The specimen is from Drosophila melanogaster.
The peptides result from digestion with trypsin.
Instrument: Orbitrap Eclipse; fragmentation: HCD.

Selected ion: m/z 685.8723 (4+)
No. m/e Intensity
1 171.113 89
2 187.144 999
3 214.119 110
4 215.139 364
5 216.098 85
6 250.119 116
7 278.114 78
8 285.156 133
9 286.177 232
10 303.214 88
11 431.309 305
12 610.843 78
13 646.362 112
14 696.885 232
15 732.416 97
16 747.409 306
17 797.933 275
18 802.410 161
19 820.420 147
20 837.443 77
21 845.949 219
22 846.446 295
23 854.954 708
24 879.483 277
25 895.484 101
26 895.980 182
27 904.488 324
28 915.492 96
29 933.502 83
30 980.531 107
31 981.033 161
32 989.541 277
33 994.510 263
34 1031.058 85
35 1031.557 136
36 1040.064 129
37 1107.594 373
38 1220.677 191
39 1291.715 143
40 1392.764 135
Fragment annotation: 303.21 [y2 +RK] | 431.31 [y3 +K] | 732.42 [y5 +WD] | 879.48 [y6 +F] | 994.51 [y7 +D] | 1107.59 [y8 +L] | 1220.68 [y9 +I] | 610.84 [y9++] | 1291.72 [y10 +A] | 646.36 [y10++] | 1392.76 [y11 +T] | 696.89 [y11++] | 747.41 [y12++ +T] | 797.93 [y13++ +T] | 854.95 [y14++ +N] | 904.49 [y15++ +V] | 989.54 [y17++ +GL] | 1040.06 [y18++ +T] | 215.14 [b2 +TI] | 286.18 [b3 +A] | 820.42 [b8] | 933.50 [b9 +L] | 845.95 [y14-H2O++] | 846.45 [y14-NH3++] | 895.48 [y15-H2O++] | 895.98 [y15-NH3++] | 980.53 [y17-H2O++] | 981.03 [y17-NH3++] | 1031.06 [y18-H2O++] | 1031.56 [y18-NH3++] | 802.41 [b8-H2O] | 915.49 [b9-H2O] | 187.14 [a2] | 171.11 [internal-AV] | 214.12 [internal-VN] | 216.10 [internal-NT] | 250.12 [internal-NY-CO] | 278.11 [internal-NY] | 285.16 [internal-AVN]
Candidate peptides:
  TIAVNYTGLVNTTTAILDFWDKRK - near certain
Modified residues: none; Formula: C125H198N32O37; Theoretical neutral mass: 2739.4596 Da; Precursor error: +0.2 ppm; Matched intensity: 99%; Bonds covered: 18 of 23; Precursor neutral mass: 2739.460 Da